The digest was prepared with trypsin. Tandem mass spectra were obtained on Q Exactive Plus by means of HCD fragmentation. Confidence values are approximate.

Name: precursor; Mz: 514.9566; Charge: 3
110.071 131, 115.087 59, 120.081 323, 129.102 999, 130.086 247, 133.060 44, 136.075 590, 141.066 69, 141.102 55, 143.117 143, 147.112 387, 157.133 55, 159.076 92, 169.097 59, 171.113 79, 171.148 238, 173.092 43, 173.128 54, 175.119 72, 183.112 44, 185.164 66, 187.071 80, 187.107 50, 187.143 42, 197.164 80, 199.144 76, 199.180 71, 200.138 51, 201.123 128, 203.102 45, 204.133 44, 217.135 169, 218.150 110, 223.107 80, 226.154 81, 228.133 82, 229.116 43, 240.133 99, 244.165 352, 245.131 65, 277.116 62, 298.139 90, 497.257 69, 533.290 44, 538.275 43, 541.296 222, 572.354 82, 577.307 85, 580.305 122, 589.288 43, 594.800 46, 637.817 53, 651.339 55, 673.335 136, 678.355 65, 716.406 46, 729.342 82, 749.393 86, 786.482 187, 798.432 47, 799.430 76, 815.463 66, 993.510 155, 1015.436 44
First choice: KILNFEEKPAEPK
Est. probability: 99%
Also possible: nothing close
Modified residues: none | Precursor mass error: +1.7 ppm | Intensity explained: 38% | Cleavages seen: 7 of 12 | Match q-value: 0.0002 | Precursor neutral mass: 1541.848 Da
Annotation: 120.081 [F immonium]; 129.102 [y(1)-H2O]; 130.086 [y(1)-NH3]; 147.112 [y(1)]; 187.107 [y(3)(2+)]; 226.154 [b(4)-H2O(2+)]; 244.165 [y(2)]; 298.139 [internal PAE]; 541.296 [y(5)]; 594.800 [y(10)(2+)]; 651.339 [y(11)(2+)]; 798.432 [y(7)]